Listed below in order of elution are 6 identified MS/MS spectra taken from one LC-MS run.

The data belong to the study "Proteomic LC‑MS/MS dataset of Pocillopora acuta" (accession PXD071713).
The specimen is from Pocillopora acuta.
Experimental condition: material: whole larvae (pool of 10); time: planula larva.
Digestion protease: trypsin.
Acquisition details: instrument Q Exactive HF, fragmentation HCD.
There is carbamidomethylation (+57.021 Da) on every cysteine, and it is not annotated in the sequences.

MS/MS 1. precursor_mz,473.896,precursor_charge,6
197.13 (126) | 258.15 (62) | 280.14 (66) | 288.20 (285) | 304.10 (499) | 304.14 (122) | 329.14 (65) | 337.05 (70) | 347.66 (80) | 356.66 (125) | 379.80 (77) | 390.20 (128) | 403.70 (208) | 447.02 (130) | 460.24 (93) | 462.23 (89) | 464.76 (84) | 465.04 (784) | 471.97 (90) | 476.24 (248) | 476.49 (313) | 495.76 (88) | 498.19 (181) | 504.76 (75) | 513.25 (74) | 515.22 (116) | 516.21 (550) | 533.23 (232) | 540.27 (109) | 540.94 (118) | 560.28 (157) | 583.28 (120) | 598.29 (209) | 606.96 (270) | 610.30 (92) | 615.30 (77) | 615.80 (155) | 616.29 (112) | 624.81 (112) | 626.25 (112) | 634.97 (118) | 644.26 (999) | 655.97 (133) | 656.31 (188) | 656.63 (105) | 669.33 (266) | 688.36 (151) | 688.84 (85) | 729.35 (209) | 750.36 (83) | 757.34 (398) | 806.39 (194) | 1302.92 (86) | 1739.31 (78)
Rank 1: ERDDQLLM(+15.99)AENEKQEALHAAHNEK as its M+3 isotope (highly likely); else ERDDQLLM(+15.99)AEN(+0.98)EKQEALHAAHNEK as its M+2 isotope (less likely); else ERDDQLLM(+15.99)AENEKQ(+0.98)EALHAAHNEK as its M+2 isotope (less likely)
Deamidation and a 13C precursor both add about 1 Da.
Intensity explained: 54%
Protein: Rootletin-like coiled-coil domain-containing protein (pdam_00009995, A0A3M6V0K0)
Observed mass: 2837.332 Da (M+3 peak)
Annotation under the best match: y2-H2O at 258.15; HAA internal at 280.14; QEA internal at 329.14; y3 at 390.20; y7²⁺ at 403.70; y8²⁺ at 460.24; y9²⁺ at 495.76; b4-H2O at 498.19; RDDQ internal at 515.22; b4 at 516.21; y14³⁺ at 540.27; y10²⁺ at 560.28; y15³⁺ at 583.28; y5 at 598.29; y16³⁺ at 606.96; y11-H2O²⁺ at 615.30; y11-NH3²⁺ at 615.80; b5-H2O at 626.25; b5 at 644.26; y17³⁺ at 655.97; y17³⁺ M+1 at 656.31; y6 at 669.33; y12²⁺ at 688.36; a6 at 729.35; b6 at 757.34; y7 at 806.39

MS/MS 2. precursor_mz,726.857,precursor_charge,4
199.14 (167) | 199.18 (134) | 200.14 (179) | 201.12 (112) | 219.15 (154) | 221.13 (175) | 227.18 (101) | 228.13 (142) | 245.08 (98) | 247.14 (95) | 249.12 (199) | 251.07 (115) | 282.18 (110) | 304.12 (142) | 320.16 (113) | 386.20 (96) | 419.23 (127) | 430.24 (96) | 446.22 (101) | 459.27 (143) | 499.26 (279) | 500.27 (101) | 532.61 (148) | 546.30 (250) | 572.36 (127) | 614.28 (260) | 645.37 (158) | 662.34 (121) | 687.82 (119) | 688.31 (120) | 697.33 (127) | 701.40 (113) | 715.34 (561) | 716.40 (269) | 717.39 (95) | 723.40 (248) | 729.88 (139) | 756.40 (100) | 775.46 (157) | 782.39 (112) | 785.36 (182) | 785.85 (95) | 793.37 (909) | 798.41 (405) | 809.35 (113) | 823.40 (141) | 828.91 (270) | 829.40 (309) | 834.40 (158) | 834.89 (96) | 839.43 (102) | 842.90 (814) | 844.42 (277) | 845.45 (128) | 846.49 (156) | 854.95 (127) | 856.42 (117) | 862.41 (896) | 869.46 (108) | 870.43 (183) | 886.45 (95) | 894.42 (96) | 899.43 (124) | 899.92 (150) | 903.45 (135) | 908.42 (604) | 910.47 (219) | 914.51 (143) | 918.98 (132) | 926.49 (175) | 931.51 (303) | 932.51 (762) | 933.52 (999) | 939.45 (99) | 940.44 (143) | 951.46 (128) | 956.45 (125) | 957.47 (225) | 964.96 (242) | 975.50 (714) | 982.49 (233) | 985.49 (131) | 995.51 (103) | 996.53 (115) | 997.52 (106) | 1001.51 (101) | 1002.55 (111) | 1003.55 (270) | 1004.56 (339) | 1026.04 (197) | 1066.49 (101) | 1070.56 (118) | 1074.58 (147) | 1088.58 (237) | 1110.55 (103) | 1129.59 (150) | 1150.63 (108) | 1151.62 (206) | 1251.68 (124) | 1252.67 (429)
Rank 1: VFDEKNGDRPESPNVMIIFTDGGTHK as its M+1 isotope (highly likely)
Intensity explained: 30%
Observed mass: 2903.399 Da (M+1 peak)
Annotation: a2 at 219.15; b2 at 247.14; y5 at 499.26; y6 at 614.28; b12²⁺ at 687.82; y7-H2O at 697.33; y7 at 715.34; b14²⁺ at 793.37; b15²⁺ at 842.90; y8 at 862.41; b16²⁺ at 908.42; b17-NH3²⁺ at 956.45; b17²⁺ at 964.96; y9 at 975.50; y10-H2O at 1070.56; y10 at 1088.58

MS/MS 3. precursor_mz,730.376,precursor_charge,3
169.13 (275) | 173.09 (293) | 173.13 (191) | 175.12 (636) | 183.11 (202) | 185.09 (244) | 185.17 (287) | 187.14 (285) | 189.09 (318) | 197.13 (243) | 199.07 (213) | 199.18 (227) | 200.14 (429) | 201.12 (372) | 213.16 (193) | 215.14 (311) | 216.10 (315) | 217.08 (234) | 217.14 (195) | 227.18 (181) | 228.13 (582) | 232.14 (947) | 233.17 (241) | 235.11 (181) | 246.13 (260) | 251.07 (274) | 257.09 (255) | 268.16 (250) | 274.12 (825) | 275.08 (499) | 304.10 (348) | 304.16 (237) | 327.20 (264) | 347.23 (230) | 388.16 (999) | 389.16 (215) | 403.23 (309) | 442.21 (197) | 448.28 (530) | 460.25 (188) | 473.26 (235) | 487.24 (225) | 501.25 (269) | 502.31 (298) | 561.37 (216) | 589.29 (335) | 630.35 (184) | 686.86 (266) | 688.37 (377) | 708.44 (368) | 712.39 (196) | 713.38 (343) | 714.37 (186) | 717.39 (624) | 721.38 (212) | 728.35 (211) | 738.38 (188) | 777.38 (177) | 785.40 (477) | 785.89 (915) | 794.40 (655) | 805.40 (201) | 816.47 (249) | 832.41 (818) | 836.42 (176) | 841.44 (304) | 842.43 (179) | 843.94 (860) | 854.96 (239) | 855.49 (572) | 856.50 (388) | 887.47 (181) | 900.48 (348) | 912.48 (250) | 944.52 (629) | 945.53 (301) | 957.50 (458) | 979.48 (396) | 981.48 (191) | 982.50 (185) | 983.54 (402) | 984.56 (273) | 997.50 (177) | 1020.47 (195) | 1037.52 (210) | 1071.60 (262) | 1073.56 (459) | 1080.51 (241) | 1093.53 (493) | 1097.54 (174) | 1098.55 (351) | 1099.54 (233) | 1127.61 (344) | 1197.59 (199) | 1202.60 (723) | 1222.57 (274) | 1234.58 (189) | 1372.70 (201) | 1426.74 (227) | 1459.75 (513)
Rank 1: ICNLVQSGIEEGAKVELDGR as its M+2 isotope (almost certain)
Intensity explained: 38%
Observed mass: 2188.106 Da (M+2 peak)
Annotation: y1 at 175.12; y2 at 232.14; a2 at 246.13; b2 at 274.12; NLV internal at 327.20; b3 at 388.16; y4 at 460.25; a4 at 473.26; CNLV internal at 487.24; b4 at 501.25; y5 at 589.29; y13²⁺ at 686.86; y6 at 688.37; y15-H2O²⁺ at 785.40; y15-NH3²⁺ at 785.89; y15²⁺ at 794.40; y16²⁺ at 843.94; y17²⁺ at 900.48; y9 at 944.52; y18²⁺ at 957.50; y19²⁺ at 1037.52; y10 at 1073.56; b10-NH3 at 1097.54; b10-NH3 M+1 at 1098.55; y11 at 1202.60; y13 at 1372.70; y14 at 1459.75

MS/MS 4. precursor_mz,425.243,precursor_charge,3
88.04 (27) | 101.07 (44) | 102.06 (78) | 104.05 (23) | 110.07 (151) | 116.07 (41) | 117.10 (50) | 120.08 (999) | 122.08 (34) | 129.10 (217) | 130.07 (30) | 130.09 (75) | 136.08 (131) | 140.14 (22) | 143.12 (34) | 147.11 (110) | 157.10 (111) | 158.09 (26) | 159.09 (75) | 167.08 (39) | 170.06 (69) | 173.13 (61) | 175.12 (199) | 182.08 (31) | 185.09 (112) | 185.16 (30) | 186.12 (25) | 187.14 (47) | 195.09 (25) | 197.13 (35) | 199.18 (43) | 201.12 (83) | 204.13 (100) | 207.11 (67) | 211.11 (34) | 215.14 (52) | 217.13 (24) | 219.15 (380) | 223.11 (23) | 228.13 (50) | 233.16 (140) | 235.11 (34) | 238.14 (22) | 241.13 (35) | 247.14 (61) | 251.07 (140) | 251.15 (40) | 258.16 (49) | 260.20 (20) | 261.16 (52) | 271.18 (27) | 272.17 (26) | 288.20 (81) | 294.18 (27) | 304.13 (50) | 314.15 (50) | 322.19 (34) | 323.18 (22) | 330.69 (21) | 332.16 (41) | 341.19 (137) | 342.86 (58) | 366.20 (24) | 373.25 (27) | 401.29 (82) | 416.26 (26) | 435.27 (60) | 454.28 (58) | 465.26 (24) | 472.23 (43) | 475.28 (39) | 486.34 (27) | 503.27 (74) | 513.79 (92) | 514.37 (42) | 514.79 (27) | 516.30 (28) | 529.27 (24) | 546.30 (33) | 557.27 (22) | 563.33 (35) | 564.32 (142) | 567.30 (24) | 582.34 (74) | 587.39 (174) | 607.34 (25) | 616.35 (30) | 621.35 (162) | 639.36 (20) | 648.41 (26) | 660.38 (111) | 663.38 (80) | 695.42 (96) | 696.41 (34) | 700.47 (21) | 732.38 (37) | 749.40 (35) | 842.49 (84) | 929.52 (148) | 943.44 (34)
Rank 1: VFPSFLQLHGK as its M+1 isotope (almost certain)
Intensity explained: 42%
Observed mass: 1272.707 Da (M+1 peak)
Annotation: imm(Q) at 101.07; imm(H) at 110.07; imm(F) at 120.08; y1-H2O at 129.10; y1-NH3 at 130.09; y1 at 147.11; y2-H2O at 186.12; y2 at 204.13; a2 at 219.15; b2 at 247.14; FPS-H2O internal at 314.15; y3-H2O at 323.18; FPS internal at 332.16; y3 at 341.19; y9³⁺ at 342.86; y8²⁺ at 465.26; y9²⁺ at 513.79; y5 at 582.34; y6 at 695.42; y7 at 842.49; y8 at 929.52

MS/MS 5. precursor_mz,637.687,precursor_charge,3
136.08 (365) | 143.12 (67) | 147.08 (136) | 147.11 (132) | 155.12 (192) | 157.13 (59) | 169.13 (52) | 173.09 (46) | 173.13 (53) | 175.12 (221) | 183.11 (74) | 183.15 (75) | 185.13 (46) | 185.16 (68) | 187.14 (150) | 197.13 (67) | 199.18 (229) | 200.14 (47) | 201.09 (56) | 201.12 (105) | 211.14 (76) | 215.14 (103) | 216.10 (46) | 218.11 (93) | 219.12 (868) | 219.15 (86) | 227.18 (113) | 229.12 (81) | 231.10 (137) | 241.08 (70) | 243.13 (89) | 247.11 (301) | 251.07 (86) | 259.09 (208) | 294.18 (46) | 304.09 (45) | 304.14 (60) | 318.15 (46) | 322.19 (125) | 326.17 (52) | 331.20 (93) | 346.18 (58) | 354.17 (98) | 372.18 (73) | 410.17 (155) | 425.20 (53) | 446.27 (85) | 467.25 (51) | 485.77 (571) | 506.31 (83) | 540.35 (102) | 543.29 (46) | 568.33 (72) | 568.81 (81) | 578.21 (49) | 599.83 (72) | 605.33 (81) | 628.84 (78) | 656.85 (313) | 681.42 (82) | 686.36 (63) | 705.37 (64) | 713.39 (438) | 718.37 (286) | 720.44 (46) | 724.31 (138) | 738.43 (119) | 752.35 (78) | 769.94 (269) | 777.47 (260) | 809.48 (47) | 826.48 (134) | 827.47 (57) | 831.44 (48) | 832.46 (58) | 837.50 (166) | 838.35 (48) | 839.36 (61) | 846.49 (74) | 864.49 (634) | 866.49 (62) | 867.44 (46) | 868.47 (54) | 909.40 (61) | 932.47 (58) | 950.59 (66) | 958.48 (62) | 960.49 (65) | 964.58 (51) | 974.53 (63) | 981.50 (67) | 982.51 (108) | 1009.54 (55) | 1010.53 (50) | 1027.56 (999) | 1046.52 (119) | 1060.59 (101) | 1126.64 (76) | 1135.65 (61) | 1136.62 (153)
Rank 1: EEILLNIDPVRGDSALR as its M+1 isotope (highly likely)
Intensity explained: 24%
Observed mass: 1910.039 Da (M+1 peak)
Annotation: y1 at 175.12; a2 at 231.10; b2-H2O at 241.08; b2 at 259.09; IDP internal at 326.17; b3-H2O at 354.17; b3 at 372.18; y4 at 446.27; b4-H2O at 467.25; y9²⁺ at 485.77; y10²⁺ at 543.29; y11²⁺ at 599.83; y12²⁺ at 656.85; y13²⁺ at 713.39; y14²⁺ at 769.94; y15²⁺ at 826.48; b16²⁺ at 868.47; b10 at 1136.62

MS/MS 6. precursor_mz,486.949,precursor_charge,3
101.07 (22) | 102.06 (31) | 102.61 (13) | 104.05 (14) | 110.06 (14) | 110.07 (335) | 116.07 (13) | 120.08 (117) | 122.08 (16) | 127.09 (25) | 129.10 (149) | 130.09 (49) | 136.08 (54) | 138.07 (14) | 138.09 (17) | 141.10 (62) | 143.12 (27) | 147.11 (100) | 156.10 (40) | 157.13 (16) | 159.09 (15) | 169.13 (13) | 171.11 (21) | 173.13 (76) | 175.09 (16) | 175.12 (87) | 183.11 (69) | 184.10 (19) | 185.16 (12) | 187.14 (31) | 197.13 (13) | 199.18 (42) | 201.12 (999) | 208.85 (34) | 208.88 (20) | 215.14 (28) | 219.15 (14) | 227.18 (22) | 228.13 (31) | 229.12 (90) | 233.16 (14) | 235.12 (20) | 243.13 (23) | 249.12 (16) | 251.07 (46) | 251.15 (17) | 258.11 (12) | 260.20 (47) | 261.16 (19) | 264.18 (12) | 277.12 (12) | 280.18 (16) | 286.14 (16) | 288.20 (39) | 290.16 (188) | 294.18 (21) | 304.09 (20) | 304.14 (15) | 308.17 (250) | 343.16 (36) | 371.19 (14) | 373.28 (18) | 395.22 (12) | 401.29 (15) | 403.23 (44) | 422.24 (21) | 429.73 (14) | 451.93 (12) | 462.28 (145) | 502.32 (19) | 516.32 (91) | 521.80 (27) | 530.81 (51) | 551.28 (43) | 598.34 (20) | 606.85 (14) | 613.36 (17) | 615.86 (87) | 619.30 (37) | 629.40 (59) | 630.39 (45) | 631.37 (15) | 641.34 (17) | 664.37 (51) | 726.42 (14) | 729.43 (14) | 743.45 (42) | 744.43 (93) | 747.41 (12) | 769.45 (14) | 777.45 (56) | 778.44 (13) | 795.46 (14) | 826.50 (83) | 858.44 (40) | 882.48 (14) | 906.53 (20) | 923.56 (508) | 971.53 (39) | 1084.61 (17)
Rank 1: DLGLHPPVQELLK (almost certain)
Intensity explained: 65%
Observed mass: 1457.825 Da
Annotation: imm(Q) at 101.07; imm(E) at 102.06; imm(H) at 110.07; y1-H2O at 129.10; y1-NH3 at 130.09; LG-CO internal at 143.12; y1 at 147.11; PV-CO internal at 169.13; LG internal at 171.11; y3²⁺ at 187.14; PV internal at 197.13; LL-CO internal at 199.18; a2 at 201.12; EL-CO internal at 215.14; LL internal at 227.18; VQ internal at 228.13; b2 at 229.12; HP internal at 235.12; EL internal at 243.13; LH internal at 251.15; QE internal at 258.11; y2 at 260.20; b3 at 286.14; PPV internal at 294.18; GLH internal at 308.17; QEL internal at 371.19; y3 at 373.28; PPVQ internal at 422.24; y8²⁺ at 462.28; y4 at 502.32; y9-H2O²⁺ at 521.80; y9²⁺ at 530.81; PPVQE internal at 551.28; y11-H2O²⁺ at 606.85; y5-NH3 at 613.36; y11²⁺ at 615.86; y5 at 630.39; PPVQEL internal at 664.37; y7 at 826.50; y8-NH3 at 906.53; y8 at 923.56